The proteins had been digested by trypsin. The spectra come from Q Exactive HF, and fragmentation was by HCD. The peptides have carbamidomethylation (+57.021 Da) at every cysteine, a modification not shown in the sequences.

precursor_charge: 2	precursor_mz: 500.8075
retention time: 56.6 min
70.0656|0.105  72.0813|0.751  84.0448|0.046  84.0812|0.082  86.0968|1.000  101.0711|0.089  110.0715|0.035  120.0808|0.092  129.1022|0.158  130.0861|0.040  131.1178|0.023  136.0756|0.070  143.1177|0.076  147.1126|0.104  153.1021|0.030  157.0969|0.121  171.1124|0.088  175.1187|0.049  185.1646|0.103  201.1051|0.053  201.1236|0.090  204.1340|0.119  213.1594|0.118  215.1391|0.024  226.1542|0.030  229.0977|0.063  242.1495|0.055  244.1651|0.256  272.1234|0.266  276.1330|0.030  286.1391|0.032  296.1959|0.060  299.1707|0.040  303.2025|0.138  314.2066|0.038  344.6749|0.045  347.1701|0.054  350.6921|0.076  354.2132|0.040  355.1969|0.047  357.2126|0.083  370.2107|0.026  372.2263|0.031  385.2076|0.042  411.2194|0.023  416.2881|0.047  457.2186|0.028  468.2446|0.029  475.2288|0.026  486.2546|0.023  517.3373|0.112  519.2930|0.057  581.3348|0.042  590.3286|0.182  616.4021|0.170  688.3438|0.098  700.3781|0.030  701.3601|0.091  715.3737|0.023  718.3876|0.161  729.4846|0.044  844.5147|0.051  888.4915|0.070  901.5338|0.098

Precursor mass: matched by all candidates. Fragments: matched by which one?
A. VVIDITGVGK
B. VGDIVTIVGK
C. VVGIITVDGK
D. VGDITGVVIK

B, namely VGDIVTIVGK.

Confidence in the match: 0.99
Peak identities:
  72.0813 immonium V
  84.0812 immonium K-NH3
  86.0968 immonium L/I
  129.1022 a2
  130.0861 y1-NH3
  147.1126 y1
  157.0969 b2
  185.1646 internal IV-CO
  201.1236 internal VT
  204.1340 y2
  213.1594 internal IV
  215.1391 internal TI
  272.1234 b3
  286.1391 internal GDI
  296.1959 internal IVT-H2O
  303.2025 y3
  314.2066 internal IVT
  357.2126 a4
  385.2076 b4
  416.2881 y4
  517.3373 y5
  616.4021 y6
  729.4846 y7
  844.5147 y8
  901.5338 y9
Probably mixed in: LGIQAFQPK [z=2] - b2 171.1124, y2 244.1651, y3 372.2263, y4 519.2930, y5 590.3286, y6 718.3876, y8 888.4915